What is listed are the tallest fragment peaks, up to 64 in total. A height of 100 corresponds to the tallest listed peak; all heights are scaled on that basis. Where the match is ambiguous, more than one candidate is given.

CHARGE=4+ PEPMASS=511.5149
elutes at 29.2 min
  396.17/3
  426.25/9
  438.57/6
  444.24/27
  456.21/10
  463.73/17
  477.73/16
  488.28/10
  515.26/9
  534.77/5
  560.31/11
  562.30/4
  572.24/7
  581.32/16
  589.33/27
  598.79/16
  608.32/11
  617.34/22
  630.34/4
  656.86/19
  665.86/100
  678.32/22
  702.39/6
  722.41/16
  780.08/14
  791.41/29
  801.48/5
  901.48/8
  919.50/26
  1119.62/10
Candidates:
- SGPDGWIPNTVKIYSHGSK (99%)
Modifications: none | Formula: C92H139N25O28 | Mass error: +4.1 ppm | Explained intensity: 64% | Cleavages seen: 9 of 18 | From protein: Embryo-specific protein ATS3B (ATS3B, Q6NPM5) | Residues: 119-137 | Precursor neutral mass: 2042.030 Da | Residues the ladder does not order: S1-P3, D4-W6, T10-V11, S15-K19
Ions assigned:
  396.17/3 <unknown>
  426.25/9 <unknown>
  438.57/6 <unknown>
  444.24/27 <y12+++>
  456.21/10 <unknown>
  463.73/17 <unknown>
  477.73/16 <unknown>
  488.28/10 <unknown>
  515.26/9 <y5>
  534.77/5 <unknown>
  560.31/11 <y10++>
  562.30/4 <unknown>
  572.24/7 <unknown>
  581.32/16 <unknown>
  589.33/27 <unknown>
  598.79/16 <unknown>
  608.32/11 <y11-H2O++>
  617.34/22 <y11++>
  630.34/4 <unknown>
  656.86/19 <y12-H2O++>
  665.86/100 <y12++>
  678.32/22 <y6>
  702.39/6 <unknown>
  722.41/16 <y13++>
  780.08/14 <unknown>
  791.41/29 <y7>
  801.48/5 <unknown>
  901.48/8 <y16++>
  919.50/26 <y8>
  1119.62/10 <y10>

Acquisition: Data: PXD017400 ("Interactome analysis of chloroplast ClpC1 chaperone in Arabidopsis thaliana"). Material from Arabidopsis thaliana was analysed. Sample conditions: material: rosette leaf, StrepTactin affinity eluate. Enzyme used for proteolysis: trypsin. Mass spectrometer: Q Exactive.